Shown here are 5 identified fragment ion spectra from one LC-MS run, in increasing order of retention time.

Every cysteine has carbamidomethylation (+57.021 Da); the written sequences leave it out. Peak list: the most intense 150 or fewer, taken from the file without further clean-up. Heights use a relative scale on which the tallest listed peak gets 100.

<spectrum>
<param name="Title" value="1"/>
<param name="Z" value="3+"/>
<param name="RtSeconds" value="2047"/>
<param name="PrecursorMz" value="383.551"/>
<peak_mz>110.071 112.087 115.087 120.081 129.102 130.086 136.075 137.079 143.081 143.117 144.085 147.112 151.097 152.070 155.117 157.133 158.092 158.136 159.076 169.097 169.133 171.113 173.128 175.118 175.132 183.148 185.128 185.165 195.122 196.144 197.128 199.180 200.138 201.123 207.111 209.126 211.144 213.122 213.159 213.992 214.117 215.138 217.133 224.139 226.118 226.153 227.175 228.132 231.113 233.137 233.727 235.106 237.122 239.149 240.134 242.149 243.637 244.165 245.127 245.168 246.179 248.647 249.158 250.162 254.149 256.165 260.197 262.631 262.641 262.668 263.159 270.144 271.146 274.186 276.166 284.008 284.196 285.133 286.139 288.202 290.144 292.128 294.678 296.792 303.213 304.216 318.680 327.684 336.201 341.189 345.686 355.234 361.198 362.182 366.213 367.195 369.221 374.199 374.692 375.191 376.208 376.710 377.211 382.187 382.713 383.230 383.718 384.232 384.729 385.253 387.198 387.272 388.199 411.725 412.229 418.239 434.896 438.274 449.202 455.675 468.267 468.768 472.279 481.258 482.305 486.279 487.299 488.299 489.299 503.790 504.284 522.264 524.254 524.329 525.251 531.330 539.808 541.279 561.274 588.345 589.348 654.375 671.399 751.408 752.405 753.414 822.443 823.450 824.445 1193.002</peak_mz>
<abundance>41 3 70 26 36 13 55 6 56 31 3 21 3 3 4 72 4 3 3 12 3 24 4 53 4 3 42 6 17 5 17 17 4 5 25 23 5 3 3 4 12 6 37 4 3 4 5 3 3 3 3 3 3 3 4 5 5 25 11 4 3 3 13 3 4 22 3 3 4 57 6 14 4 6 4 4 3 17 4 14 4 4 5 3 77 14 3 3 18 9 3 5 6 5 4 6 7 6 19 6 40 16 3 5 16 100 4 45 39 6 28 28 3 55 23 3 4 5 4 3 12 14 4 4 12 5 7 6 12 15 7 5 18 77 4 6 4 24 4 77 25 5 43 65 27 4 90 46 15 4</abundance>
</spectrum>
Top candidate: AAAIAYGLDKR
How sure: 99%
Interpreted peaks: immonium R-NH3 at 112.087; a2 at 115.087; immonium Y at 136.075; immonium Y M+1 at 137.079; b2 at 143.081; b2 M+1 at 144.085; y1-NH3 at 158.092; y1 at 175.118; b3 at 214.117; internal-AAI at 256.165; internal-GLD at 286.139; internal-AYG at 292.128; y5++ at 294.678; y2 at 303.213; y2 M+1 at 304.216; y6++ at 376.208; y6++ M+1 at 376.710; y6++ M+2 at 377.211; y7++ at 411.725; y7++ M+1 at 412.229; y3 at 418.239; internal-YGLD at 449.202; y8++ at 468.267; y9++ at 503.790; y4 at 531.330; y5 at 588.345; y5 M+1 at 589.348; y6 at 751.408; y6 M+1 at 752.405; y6 M+2 at 753.414; y7 at 822.443; y7 M+1 at 823.450

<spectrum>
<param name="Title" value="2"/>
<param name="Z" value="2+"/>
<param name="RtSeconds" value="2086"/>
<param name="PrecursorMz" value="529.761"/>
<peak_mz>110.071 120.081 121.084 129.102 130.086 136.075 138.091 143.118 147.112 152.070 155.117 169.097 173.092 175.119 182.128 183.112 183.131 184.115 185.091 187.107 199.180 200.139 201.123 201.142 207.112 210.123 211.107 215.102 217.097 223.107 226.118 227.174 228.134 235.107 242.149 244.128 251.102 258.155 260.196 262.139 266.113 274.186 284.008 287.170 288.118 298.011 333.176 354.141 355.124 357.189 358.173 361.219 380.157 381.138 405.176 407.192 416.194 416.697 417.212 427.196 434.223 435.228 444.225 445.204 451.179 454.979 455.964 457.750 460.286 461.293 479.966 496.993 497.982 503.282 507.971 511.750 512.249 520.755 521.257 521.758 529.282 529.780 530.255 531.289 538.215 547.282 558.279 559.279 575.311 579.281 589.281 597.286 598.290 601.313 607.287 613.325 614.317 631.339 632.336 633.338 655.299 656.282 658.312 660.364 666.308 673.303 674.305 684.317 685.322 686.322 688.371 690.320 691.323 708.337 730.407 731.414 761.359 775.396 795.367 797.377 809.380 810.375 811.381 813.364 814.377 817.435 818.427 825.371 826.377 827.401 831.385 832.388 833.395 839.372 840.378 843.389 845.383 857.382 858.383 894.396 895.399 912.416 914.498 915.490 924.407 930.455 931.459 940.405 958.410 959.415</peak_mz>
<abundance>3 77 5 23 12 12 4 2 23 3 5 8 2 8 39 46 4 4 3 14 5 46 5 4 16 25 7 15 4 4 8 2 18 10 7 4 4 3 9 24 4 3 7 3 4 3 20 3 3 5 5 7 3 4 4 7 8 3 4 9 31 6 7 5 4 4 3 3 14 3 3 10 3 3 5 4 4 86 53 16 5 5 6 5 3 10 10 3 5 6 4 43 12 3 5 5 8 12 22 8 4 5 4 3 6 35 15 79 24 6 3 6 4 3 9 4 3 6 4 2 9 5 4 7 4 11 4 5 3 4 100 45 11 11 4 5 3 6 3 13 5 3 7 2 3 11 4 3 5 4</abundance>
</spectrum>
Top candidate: QVFSYTAN(+0.98)K
How sure: 99%
Interpreted peaks: immonium F at 120.081; immonium F M+1 at 121.084; y1-H2O at 129.102; y1-NH3 at 130.086; immonium Y at 136.075; y1 at 147.112; internal-TA at 173.092; a2 at 200.139; a2 M+1 at 201.142; internal-FS-CO at 207.112; b2-H2O at 210.123; b2-NH3 at 211.107; internal-FS-H2O at 217.097; internal-SY-CO at 223.107; b2 at 228.134; internal-FS at 235.107; y2-H2O at 244.128; internal-SY at 251.102; y2 at 262.139; internal-TAN(+0.98) at 288.118; y3 at 333.176; b3-H2O at 357.189; b3-NH3 at 358.173; y7-H2O++ at 407.192; y7++ at 416.194; y7++ M+1 at 416.697; y4 at 434.223; y4 M+1 at 435.228; b4-H2O at 444.225; b4-NH3 at 445.204; internal-YTAN(+0.98) at 451.179; prec-H2O++ at 520.755; prec-H2O++ M+1 at 521.257; prec-H2O++ M+2 at 521.758; y5-H2O at 579.281; y5 at 597.286; y5 M+1 at 598.290; b5-H2O at 607.287; y6-H2O at 666.308; y6 at 684.317; y6 M+1 at 685.322; y6 M+2 at 686.322; b6-H2O at 708.337; b7 at 797.377; y7 at 831.385; y7 M+1 at 832.388; y7 M+2 at 833.395; b8-H2O at 894.396; b8-H2O M+1 at 895.399; y8 at 930.455; y8 M+1 at 931.459

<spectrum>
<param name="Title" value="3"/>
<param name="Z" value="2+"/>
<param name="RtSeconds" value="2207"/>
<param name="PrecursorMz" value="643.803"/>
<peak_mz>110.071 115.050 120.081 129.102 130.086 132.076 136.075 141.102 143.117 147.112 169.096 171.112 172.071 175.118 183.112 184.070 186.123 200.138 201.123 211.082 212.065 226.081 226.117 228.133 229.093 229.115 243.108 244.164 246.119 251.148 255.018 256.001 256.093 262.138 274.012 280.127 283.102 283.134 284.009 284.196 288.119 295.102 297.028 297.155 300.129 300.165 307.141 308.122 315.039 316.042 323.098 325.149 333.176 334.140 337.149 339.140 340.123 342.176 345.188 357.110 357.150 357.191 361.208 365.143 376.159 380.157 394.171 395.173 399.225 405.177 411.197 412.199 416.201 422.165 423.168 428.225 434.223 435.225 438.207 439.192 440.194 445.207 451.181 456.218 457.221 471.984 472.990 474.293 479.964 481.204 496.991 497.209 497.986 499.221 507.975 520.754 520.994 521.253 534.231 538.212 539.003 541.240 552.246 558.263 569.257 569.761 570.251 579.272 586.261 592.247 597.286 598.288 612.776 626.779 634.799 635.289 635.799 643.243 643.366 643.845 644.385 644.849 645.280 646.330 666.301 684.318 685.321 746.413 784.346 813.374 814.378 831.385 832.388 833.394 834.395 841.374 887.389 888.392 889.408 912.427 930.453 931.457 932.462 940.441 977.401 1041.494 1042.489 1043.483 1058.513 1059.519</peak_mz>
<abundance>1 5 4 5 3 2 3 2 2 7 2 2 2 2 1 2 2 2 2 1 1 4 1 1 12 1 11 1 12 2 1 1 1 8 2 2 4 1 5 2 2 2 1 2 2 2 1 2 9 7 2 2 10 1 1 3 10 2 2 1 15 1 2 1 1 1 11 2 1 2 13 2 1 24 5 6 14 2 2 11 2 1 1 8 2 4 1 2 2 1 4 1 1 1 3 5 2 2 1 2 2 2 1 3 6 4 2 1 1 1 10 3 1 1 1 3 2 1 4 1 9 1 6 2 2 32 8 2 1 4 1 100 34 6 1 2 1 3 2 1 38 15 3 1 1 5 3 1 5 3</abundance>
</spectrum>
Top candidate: GGNQVFSYTAN(+0.98)K
How sure: 99%
Interpreted peaks: b2 at 115.050; immonium F at 120.081; y1-H2O at 129.102; y1-NH3 at 130.086; immonium Y at 136.075; y1 at 147.112; internal-GN at 172.071; internal-QV-CO at 200.138; b3-H2O at 211.082; b3-NH3 at 212.065; internal-QV at 228.133; b3 at 229.093; internal-NQ at 243.108; y2 at 262.138; internal-TAN(+0.98) at 288.119; internal-GNQ at 300.129; y3 at 333.176; b4-H2O at 339.140; b4-NH3 at 340.123; internal-NQV at 342.176; b4 at 357.150; y7++ at 416.201; a5 at 428.225; y4 at 434.223; y4 M+1 at 435.225; b5-H2O at 438.207; b5-NH3 at 439.192; b5-NH3 M+1 at 440.194; internal-YTAN(+0.98) at 451.181; b5 at 456.218; b5 M+1 at 457.221; y9-H2O++ at 520.754; y9-H2O++ M+1 at 521.253; y5-H2O at 579.272; b6-NH3 at 586.261; y5 at 597.286; y5 M+1 at 598.288; prec-H2O++ at 634.799; prec-NH3++ at 635.289; y6-H2O at 666.301; y6 at 684.318; y6 M+1 at 685.321; y7-H2O at 813.374; y7-H2O M+1 at 814.378; y7 at 831.385; y7 M+1 at 832.388; y7 M+2 at 833.394; y7 M+3 at 834.395; y8 at 930.453; y8 M+1 at 931.457; y8 M+2 at 932.462; y9-NH3 at 1041.494; y9-NH3 M+1 at 1042.489; y9-NH3 M+2 at 1043.483; y9 at 1058.513; y9 M+1 at 1059.519

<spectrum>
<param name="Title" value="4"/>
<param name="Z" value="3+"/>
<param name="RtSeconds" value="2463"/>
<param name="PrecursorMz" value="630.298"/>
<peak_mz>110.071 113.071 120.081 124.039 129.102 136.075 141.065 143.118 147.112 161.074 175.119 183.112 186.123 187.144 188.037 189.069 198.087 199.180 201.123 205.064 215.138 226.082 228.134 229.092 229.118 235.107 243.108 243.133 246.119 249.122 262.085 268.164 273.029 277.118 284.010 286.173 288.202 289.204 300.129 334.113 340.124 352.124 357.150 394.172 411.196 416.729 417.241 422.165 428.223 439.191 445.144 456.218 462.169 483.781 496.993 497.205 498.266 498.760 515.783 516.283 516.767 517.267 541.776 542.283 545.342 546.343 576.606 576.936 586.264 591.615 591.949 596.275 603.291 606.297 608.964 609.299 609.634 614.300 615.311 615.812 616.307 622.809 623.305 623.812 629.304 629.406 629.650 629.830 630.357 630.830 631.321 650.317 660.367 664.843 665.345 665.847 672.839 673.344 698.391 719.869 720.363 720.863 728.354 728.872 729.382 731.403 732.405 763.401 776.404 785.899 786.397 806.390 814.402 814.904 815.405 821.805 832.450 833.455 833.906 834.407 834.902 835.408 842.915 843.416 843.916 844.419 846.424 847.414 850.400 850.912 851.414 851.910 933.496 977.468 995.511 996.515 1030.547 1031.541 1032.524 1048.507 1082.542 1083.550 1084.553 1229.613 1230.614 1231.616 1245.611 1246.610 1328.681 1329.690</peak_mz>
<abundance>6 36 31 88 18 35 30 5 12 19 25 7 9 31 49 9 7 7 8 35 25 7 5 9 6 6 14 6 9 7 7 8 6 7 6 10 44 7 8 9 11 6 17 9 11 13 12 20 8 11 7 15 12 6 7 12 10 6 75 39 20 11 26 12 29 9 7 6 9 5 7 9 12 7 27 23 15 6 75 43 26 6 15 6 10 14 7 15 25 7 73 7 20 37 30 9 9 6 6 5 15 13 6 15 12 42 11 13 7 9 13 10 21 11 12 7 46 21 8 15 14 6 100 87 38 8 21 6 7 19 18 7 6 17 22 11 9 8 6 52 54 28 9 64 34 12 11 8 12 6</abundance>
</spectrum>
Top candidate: GM(+15.99)GGNQVFSYTADKEIR
How sure: 99%
Interpreted peaks: immonium F at 120.081; immonium Y at 136.075; b2-CH4SO at 141.065; y1 at 175.119; b3-CH4SO at 198.087; b2 at 205.064; internal-EI-CO at 215.138; internal-QV at 228.134; internal-GGN at 229.092; internal-FS at 235.107; internal-NQ at 243.108; internal-EI at 243.133; b3 at 262.085; y2 at 288.202; y2 M+1 at 289.204; internal-GNQ at 300.129; internal-GGNQ at 357.150; y7++ at 416.729; y3 at 417.241; b6-CH4SO at 497.205; y8++ at 498.266; y9++ at 541.776; y4 at 545.342; y4 M+1 at 546.343; b7-CH4SO at 596.275; prec-CH4SO+++ at 608.964; prec-CH4SO+++ M+1 at 609.299; prec-CH4SO+++ M+2 at 609.634; y10++ at 615.311; y10++ M+1 at 615.812; y5 at 660.367; y11++ at 664.843; y11++ M+1 at 665.345; y11++ M+2 at 665.847; y12-H2O++ at 719.869; y12-NH3++ at 720.363; y12-NH3++ M+1 at 720.863; y12++ at 728.872; y6 at 731.403; y6 M+1 at 732.405; y13++ at 785.899; y13++ M+1 at 786.397; y14++ at 814.402; y14++ M+1 at 814.904; y14++ M+2 at 815.405; y7 at 832.450; y7 M+1 at 833.455; y15-H2O++ at 833.906; y15-NH3++ at 834.407; y15-NH3++ M+1 at 834.902; y15-NH3++ M+2 at 835.408; y15++ at 842.915; y15++ M+1 at 843.416; y15++ M+2 at 843.916; y15++ M+3 at 844.419; y8 at 995.511; y8 M+1 at 996.515; y9 at 1082.542; y9 M+1 at 1083.550; y9 M+2 at 1084.553; y10 at 1229.613; y10 M+1 at 1230.614; y10 M+2 at 1231.616; y11 at 1328.681; y11 M+1 at 1329.690

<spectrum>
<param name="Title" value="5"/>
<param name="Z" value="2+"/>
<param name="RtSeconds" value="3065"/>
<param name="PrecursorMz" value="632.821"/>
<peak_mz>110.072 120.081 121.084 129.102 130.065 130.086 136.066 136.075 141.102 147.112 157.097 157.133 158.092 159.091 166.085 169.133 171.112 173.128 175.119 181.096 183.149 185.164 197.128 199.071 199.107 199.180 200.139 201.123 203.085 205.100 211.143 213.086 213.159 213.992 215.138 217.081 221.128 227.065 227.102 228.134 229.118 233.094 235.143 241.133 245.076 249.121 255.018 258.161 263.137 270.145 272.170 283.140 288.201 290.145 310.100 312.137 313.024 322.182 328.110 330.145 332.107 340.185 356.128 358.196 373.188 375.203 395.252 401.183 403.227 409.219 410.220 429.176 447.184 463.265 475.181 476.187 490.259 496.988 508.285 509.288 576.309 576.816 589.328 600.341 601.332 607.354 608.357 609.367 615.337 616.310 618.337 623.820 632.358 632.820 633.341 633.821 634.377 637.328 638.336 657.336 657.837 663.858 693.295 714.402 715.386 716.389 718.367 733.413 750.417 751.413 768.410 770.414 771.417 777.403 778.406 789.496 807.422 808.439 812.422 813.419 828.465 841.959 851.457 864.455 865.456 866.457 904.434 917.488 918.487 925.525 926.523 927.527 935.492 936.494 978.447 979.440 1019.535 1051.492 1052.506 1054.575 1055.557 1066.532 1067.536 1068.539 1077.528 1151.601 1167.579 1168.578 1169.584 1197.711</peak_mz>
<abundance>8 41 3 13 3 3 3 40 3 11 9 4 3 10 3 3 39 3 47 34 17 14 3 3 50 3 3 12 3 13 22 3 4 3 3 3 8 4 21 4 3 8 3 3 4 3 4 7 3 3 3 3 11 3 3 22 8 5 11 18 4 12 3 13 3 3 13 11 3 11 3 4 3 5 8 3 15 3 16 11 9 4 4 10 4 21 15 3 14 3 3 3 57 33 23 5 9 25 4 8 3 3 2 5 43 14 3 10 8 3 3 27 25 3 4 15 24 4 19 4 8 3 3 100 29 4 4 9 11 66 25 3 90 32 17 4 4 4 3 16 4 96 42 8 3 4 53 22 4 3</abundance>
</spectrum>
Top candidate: PTMAGGLFSIDR
How sure: 99%
Interpreted peaks: immonium F at 120.081; immonium F M+1 at 121.084; y1-NH3 at 158.092; a2 at 171.112; internal-SI-CO at 173.128; y1 at 175.119; b2-H2O at 181.096; b2 at 199.107; internal-SI at 201.123; internal-MA at 203.085; internal-TM-CO at 205.100; internal-GGL at 228.134; internal-ID at 229.118; internal-TM at 233.094; y2 at 290.145; b3-H2O at 312.137; b3 at 330.145; a4 at 373.188; internal-GGLF at 375.203; b4 at 401.183; y3 at 403.227; y4 at 490.259; prec-H2O++ at 623.820; prec++ at 632.820; y5 at 637.328; y5 M+1 at 638.336; y6 at 750.417; y6 M+1 at 751.413; y8 at 864.455; y8 M+1 at 865.456; y8 M+2 at 866.457; y9-H2O at 917.488; y9 at 935.492; y9 M+1 at 936.494; y10 at 1066.532; y10 M+1 at 1067.536; y10 M+2 at 1068.539; y11 at 1167.579; y11 M+1 at 1168.578; y11 M+2 at 1169.584

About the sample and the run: The sample comes from Homo sapiens. Fragmentation method: HCD.